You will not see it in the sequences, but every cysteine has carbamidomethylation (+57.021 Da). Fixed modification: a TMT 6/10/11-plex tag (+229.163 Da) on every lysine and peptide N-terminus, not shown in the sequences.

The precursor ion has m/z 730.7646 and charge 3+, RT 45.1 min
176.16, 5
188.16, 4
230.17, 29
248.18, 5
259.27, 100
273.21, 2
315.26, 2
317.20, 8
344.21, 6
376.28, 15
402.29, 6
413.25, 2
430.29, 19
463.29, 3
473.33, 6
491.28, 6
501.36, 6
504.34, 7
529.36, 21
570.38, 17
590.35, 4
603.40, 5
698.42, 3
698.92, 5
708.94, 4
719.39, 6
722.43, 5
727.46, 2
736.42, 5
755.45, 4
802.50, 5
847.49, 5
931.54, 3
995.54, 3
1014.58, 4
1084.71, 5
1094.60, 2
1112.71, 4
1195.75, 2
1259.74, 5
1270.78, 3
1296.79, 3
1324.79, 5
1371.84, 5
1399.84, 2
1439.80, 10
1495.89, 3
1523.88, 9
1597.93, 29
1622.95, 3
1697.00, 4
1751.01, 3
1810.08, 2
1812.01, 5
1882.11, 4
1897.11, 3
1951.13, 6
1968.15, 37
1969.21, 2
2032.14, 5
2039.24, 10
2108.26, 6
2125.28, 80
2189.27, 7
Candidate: SLVPEKM(+15.99)EAQVQK (confidence 0.99)
Monoisotopic mass: 2189.2698 Da | Bonds covered: 10 of 12 | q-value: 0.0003 | Protein's organism: Bacillus subtilis | Neutral mass: 2189.272 Da | Residues the ladder does not order: P4-E5, A9-Q10
Assigned peaks:
1597.93 → y10-64
230.17 → intact tag
529.36 → b3
430.29 → b2
376.28 → y1
1523.88 → b10-64
317.20 → b1
504.34 → y2
402.29 → a2
501.36 → a3
802.50 → y5
1324.79 → b8-64
1084.71 → a6
603.40 → y3
1259.74 → b7
1371.84 → y8-64
1697.00 → y11-64
1014.58 → y7-64
1112.71 → b6
755.45 → b5
1622.95 → b11-64
1751.01 → b12-64
931.54 → y6
727.46 → a5
1810.08 → y12-64
1195.75 → b7-64

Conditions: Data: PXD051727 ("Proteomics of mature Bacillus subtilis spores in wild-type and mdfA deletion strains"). The sample originates from Bacillus subtilis PY79. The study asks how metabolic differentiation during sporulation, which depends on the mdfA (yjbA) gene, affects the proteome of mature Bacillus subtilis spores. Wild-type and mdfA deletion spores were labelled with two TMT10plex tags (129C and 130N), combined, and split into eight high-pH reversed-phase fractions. Recorded for this sample: strain: PY79; material: mature spores; extract: high pH reversed-phase peptide fraction; fraction: 5. The protease here was trypsin. Data were collected on Orbitrap Fusion.